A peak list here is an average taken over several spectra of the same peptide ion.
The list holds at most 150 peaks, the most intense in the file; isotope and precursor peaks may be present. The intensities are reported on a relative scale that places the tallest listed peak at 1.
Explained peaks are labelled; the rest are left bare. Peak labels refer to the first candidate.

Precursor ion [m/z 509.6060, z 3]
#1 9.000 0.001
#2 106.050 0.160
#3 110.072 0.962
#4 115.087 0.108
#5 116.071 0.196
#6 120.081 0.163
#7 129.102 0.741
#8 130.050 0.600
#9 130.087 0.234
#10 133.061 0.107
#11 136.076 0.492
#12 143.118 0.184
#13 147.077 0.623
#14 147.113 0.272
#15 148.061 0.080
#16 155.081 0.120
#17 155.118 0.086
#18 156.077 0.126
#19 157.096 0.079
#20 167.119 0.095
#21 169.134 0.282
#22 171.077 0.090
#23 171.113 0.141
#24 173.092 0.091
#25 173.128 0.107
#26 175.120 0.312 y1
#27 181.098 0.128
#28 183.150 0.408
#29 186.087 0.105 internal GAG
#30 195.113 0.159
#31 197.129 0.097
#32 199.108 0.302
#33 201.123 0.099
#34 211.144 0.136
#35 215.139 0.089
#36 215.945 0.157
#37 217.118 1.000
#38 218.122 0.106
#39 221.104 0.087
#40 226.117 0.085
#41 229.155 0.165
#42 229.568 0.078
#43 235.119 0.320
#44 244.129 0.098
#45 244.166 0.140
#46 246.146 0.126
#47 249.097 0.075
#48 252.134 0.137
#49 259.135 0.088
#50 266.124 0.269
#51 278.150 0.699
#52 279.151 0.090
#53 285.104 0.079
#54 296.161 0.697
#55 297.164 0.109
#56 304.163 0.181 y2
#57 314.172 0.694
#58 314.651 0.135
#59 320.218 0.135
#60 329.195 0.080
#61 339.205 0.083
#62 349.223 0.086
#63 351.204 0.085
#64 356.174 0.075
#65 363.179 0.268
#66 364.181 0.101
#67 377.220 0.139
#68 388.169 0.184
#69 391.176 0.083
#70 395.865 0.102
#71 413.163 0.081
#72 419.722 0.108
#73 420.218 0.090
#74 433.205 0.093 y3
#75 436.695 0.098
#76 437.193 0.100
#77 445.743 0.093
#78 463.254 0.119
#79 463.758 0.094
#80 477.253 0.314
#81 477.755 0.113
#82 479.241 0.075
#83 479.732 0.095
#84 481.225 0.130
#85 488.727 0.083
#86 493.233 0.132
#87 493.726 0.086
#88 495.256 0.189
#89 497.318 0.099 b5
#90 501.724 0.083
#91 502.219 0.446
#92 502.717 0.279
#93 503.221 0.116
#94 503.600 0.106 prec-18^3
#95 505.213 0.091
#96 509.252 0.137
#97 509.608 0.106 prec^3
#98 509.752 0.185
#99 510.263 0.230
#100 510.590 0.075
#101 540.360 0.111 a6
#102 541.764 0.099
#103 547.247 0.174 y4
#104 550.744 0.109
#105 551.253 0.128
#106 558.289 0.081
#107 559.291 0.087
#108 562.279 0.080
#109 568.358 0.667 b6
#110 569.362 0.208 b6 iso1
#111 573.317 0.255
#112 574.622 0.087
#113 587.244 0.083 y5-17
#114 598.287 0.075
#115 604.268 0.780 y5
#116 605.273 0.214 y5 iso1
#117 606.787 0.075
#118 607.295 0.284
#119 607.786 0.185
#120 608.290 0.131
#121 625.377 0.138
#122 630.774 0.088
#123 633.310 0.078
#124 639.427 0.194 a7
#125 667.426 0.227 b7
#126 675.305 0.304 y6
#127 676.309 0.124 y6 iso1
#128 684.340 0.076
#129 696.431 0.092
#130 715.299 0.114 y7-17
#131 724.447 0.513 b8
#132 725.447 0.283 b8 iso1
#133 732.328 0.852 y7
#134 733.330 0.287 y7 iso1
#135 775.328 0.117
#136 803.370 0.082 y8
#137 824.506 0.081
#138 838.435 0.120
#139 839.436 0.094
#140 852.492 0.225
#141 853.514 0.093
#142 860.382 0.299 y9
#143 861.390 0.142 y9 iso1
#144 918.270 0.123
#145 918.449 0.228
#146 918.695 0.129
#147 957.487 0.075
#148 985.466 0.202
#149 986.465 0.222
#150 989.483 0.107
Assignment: LRVGAAVGAGAGNEER (99%)
PTMs: none
Monoisotopic mass: 1525.7961 Da
Intensity explained: 23%
Bond coverage: 11 of 15
Protein: Inosine-5'-monophosphate dehydrogenase (guaB, P0ADG7)
Residues: 218-233
Residues the ladder does not order: L1-A5

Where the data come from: The specimen is from Escherichia coli. Peptide fragmentation: HCD.